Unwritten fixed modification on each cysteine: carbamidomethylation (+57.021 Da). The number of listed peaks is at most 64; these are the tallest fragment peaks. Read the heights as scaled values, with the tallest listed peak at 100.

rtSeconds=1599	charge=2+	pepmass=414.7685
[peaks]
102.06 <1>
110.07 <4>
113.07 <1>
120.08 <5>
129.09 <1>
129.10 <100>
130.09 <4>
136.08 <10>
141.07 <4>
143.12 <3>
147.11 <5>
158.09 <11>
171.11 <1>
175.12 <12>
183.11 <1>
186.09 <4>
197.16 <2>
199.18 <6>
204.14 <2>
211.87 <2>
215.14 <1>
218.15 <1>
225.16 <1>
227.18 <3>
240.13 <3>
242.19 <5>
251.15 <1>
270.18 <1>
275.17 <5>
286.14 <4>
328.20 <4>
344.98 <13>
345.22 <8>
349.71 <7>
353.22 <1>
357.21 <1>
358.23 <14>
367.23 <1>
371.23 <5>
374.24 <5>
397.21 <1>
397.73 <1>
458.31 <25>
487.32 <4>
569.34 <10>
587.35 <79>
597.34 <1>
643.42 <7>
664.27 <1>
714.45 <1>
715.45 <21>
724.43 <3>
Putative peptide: IKEIGLR (prob. 0.98)
PTMs: none
Calculated monoisotopic mass: 827.5229 Da
Error: -0.5 ppm
Share of listed intensity explained: 50%
Cleavages seen: 5 of 6
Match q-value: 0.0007
Organism: Clostridioides difficile
Peak annotations:
y5	587.35
y4	458.31
y6	715.45
y6(2+)	358.23
y1	175.12
y1-NH3	158.09
y5-H2O	569.34
y3	345.22
y6-NH3(2+)	349.71
b2	242.19
b3	371.23
y3-NH3	328.20
IG-CO internal	143.12
IG internal	171.11
b2-NH3	225.16
imm E	102.06
b3-H2O	353.22
Likely also present: NAGVIVGAK (2+), giving y1 147.11, b2 186.09, y2 218.15, y3 275.17, y4 374.24, y5 487.32, y7 643.42, y8 714.45

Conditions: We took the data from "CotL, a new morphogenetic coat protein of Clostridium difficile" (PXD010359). The sample was obtained from Clostridioides difficile 630. The sample: strain: 630; material: spores; extract: total spore proteins, urea 8 M. Protein digestion was performed with trypsin. Acquisition details: instrument Q Exactive HF, fragmentation HCD.